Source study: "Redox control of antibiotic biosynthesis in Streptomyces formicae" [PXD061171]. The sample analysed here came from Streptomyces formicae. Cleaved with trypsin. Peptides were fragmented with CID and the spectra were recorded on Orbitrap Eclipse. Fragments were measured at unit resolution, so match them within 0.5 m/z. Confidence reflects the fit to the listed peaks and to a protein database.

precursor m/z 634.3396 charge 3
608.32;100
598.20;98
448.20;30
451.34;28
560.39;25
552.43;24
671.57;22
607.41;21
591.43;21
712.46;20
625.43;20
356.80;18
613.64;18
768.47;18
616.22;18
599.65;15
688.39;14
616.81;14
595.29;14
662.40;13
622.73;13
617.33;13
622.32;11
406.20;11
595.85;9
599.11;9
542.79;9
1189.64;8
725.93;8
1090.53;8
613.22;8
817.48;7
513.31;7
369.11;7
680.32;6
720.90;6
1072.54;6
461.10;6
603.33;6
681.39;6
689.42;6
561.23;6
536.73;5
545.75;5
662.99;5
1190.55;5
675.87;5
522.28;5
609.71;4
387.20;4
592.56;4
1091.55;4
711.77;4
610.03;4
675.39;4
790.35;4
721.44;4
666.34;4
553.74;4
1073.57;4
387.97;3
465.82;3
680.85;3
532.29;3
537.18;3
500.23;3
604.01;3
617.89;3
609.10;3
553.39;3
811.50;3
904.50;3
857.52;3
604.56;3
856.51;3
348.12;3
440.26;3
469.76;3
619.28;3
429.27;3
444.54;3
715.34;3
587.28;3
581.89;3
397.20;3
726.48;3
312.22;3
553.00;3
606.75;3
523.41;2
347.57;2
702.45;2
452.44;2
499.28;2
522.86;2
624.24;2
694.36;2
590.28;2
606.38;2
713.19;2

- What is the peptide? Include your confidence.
  FAELVGAESSVVC[+57.0215]TK[+304.2071]
Assignment confidence: 99%
Also possible: none found

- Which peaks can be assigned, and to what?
  y1 (451.34) | b5 (560.39) | y2 (552.43) | y10(2+) (671.57) | y8(2+) (607.41) | y3 (712.46) | y3(2+) (356.80) | y12-H2O(2+) (768.47) | b7 (688.39) | b12(2+) (595.29) | y10-H2O(2+) (662.40) | y4(2+) (406.20) | y7(2+) (542.79) | b12 (1189.64) | b14(2+) (725.93) | b11 (1090.53) | b8 (817.48) | y11(2+) (720.90) | b7 iso1 (689.42) | b5 iso1 (561.23) | b12 iso1 (1190.55) | b11 iso1 (1091.55) | y4 (811.50) | b9 (904.50) | b3 (348.12) | y1 iso1 (452.44)

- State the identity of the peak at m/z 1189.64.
  The peak at m/z 1189.64 comes from b12, that is, the first 12 residues (FAELVGAESSVV), charge 1+.

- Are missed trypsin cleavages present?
  Missed cleavages: none.

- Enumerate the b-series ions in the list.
  b3, b5, b7, b8, b9, b11, b12 and b14.

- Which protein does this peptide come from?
  Probable subtilase-type protease inhibitor (sti, A0A291Q0S2), residues 90 to 104.